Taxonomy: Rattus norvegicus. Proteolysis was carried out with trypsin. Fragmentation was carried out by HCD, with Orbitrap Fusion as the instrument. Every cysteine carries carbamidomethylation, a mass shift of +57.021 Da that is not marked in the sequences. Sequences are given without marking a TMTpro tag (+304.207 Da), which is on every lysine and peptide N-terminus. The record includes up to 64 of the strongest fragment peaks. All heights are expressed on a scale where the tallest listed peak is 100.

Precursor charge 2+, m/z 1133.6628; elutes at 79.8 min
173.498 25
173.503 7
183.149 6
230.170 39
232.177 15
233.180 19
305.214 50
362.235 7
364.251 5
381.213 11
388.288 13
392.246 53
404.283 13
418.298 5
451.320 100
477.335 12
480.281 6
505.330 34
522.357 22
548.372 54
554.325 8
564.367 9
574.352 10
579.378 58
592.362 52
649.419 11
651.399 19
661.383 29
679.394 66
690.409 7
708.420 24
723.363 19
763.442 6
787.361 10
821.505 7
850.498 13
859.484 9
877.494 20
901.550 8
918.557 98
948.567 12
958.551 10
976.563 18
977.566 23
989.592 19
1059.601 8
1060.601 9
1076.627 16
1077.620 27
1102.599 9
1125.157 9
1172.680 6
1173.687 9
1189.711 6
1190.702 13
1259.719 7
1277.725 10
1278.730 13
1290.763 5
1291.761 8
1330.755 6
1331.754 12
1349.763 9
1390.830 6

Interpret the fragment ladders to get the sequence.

Precursor neutral mass is 2265.311 Da (m/z 1133.6628, charge state 2+).

The y ladder begins at 19.018 (water plus a proton) and is read from the C-terminus:
y1 451.320: +432.302 = K(+304.21)
y2 522.357: +71.037 = A
y3 579.378: +57.021 = G
y4 708.420: +129.042 = E
y5 821.505: +113.085 = L/I
y6 918.557: +97.052 = P
y7 989.592: +71.035 = A
y8 1076.627: +87.035 = S
y9 1189.711: +113.084 = L/I
y10 1290.763: +101.052 = T
MH+ - last y ion: 975.56 = a gap, not read here

b series, read from the N-terminus, beginning at a proton (1.007):
b1 392.246: +391.239 = S with the terminal +304.21
b2 505.330: +113.084 = L/I
b3 592.362: +87.032 = S
b4 679.394: +87.032 = S
b6 877.494: +198.100 = a mass that would fit P + T
b7 976.563: +99.069 = V
b8 1077.620: +101.057 = T
b9 1190.702: +113.082 = L/I
b10 1277.725: +87.023 = S

So far the sequence reads SLSS<198.100>VTLSAPLEGAK, with masses in place of the unread parts. I and L are not distinguished.

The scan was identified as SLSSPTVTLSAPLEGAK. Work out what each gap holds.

PT accounts for the 198.100 gap (calc. 198.100).
Total: 2265.308 Da calculated, 2265.311 Da from the precursor.

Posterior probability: 99%
Assignments: 451.320 y1, 522.357 y2, 579.378 y3, 708.420 y4, 821.505 y5, 918.557 y6, 989.592 y7, 1076.627 y8, 1189.711 y9, 1290.763 y10, 392.246 b1, 505.330 b2, 592.362 b3, 679.394 b4, 877.494 b6, 976.563 b7, 1077.620 b8, 1190.702 b9, 1277.725 b10, 690.409 y4-18, 574.352 b3-18, 661.383 b4-18, 859.484 b6-18, 958.551 b7-18, 1059.601 b8-18, 1172.680 b9-18, 1259.719 b10-18, 1330.755 b11-18, 364.251 a1, 477.335 a2, 564.367 a3, 651.399 a4, 948.567 a7, 1125.157 prec-17^2+, 305.214 tag ion, 1060.601 b8-18 isotope, 1173.687 b9-18 isotope, 1278.730 b10 isotope, 1291.761 y10 isotope